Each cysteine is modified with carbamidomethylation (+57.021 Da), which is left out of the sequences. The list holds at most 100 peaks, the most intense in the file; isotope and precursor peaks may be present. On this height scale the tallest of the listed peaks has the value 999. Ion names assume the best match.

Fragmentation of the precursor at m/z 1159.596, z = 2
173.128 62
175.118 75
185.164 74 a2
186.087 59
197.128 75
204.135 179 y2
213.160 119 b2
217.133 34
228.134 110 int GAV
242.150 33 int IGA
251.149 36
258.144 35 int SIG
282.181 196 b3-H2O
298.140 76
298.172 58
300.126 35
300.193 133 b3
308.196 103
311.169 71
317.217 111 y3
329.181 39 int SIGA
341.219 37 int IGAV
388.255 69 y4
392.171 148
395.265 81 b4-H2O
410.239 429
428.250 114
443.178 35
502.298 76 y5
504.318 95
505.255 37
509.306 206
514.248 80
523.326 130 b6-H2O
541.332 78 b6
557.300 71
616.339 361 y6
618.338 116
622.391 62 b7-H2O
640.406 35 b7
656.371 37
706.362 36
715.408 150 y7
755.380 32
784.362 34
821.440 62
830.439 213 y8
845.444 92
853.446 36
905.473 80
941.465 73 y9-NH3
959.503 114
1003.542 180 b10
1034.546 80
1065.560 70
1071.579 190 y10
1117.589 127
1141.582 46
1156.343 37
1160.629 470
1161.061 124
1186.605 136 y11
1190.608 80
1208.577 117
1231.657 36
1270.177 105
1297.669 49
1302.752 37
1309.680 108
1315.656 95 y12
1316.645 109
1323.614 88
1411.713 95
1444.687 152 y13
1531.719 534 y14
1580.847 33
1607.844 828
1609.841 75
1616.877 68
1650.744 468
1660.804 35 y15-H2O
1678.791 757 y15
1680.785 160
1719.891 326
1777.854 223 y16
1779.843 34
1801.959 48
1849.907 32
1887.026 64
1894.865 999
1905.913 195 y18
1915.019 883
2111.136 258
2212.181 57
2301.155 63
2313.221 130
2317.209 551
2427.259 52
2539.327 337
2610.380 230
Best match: VLSIGAVFSEEDLQDVNNALGK
Confidence: very strong
Molecular formula: C101H164N26O36; Calculated mass: 2317.1802 Da; Bond coverage: 17 of 21; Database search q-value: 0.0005; Taxon: Nematostella vectensis; Precursor neutral mass: 2317.177 Da

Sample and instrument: The sample derives from Nematostella vectensis. Digested with trypsin. Spectra from Q Exactive. Note that fragments of known charge are reported as if singly charged.